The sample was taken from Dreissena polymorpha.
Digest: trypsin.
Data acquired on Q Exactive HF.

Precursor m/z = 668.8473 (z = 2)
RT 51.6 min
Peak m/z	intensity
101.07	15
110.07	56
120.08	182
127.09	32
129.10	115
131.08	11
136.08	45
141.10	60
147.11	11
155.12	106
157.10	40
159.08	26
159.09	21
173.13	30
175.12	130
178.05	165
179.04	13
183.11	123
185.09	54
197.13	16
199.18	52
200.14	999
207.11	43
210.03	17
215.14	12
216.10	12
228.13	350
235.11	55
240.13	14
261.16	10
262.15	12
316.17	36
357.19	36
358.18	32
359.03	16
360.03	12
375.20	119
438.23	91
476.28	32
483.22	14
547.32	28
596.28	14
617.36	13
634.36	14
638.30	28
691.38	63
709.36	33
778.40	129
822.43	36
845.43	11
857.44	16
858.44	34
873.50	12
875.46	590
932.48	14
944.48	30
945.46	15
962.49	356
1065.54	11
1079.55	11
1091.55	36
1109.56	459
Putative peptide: NIFSPSGSATLSR
Confidence: 0.99
Other candidates: nothing close
Modified residues: none
Elemental formula: C57H93N17O20
Theoretical neutral mass: 1335.6783 Da
Mass error: +1.3 ppm
Backbone bonds with an ion: 10 of 12
From protein: Myosin motor domain-containing protein (DPMN_000729, A0A9D4MHX9)
Protein's organism: Dreissena polymorpha
Observed mass: 1335.680 Da
Order not shown by the fragments: N1-I2, T10-L11
Ions assigned:
* 175.12 = y1
* 262.15 = y2
* 476.28 = y4
* 547.32 = y5
* 634.36 = y6
* 691.38 = y7
* 778.40 = y8
* 875.46 = y9
* 438.23 = y9++
* 962.49 = y10
* 1109.56 = y11
* 228.13 = b2
* 375.20 = b3
* 857.44 = y9-H2O
* 858.44 = y9-NH3
* 944.48 = y10-H2O
* 945.46 = y10-NH3
* 1091.55 = y11-H2O
* 357.19 = b3-H2O
* 358.18 = b3-NH3
* 200.14 = a2
* 131.08 = internal SA-CO
* 157.10 = internal SP-CO
* 159.08 = internal SA
* 185.09 = internal SP
* 197.13 = internal TL-H2O
* 207.11 = internal FS-CO
* 215.14 = internal TL
* 216.10 = internal GSA
* 235.11 = internal FS
* 261.16 = internal IF
* 120.08 = imm F